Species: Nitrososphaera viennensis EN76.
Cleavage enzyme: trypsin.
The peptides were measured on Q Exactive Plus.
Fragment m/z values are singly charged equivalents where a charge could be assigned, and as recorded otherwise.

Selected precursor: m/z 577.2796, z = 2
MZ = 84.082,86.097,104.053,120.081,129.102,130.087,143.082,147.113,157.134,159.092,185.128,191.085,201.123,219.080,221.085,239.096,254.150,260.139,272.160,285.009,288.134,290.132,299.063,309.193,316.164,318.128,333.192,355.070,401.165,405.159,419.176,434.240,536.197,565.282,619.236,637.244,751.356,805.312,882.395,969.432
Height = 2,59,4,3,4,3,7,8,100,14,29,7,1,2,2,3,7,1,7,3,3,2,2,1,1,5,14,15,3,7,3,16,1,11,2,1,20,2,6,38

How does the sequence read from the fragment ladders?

Precursor (2+) at m/z 577.2796: neutral mass 1152.545 Da.

y ions in order from the C-terminus, measured from water plus a proton (19.018):
y1 147.113: +128.095 = K
y2 333.192: +186.079 = W
y3 434.240: +101.048 = T
y4 565.282: +131.042 = M
y5 751.356: +186.074 = W
y6 882.395: +131.039 = M
y7 969.432: +87.037 = S
From the last y ion up to MH+: 184.12 = a gap that could be A + L/I

b series, read from the N-terminus, beginning at a proton (1.007):
b2 185.128: +184.121 = a gap that could be A + L/I
b3 272.160: +87.032 = S

Putting the steps together: [184.121 Da]SMWMTWK. This is not a full sequence.

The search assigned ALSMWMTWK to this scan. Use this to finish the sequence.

- AL: calculated 184.121, observed 184.121
Peptide mass: 1152.546 Da (calculated).

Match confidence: 99%
Annotation:
- 84.082: immonium K-NH3
- 86.097: immonium L/I
- 104.053: immonium M
- 129.102: y1-H2O
- 130.087: y1-NH3
- 147.113: y1
- 157.134: a2
- 159.092: immonium W
- 185.128: b2
- 191.085: int(SM-CO)
- 201.123: int(LS)
- 219.080: int(SM)
- 254.150: b3-H2O
- 260.139: int(TW-CO)
- 272.160: b3
- 288.134: int(TW)
- 290.132: int(MW-CO)
- 316.164: y2-NH3
- 318.128: int(MW)
- 333.192: y2
- 401.165: int(WMT-H2O)
- 405.159: int(SMW)
- 419.176: int(WMT)
- 434.240: y3
- 536.197: int(SMWM)
- 565.282: y4
- 751.356: y5
- 882.395: y6
- 969.432: y7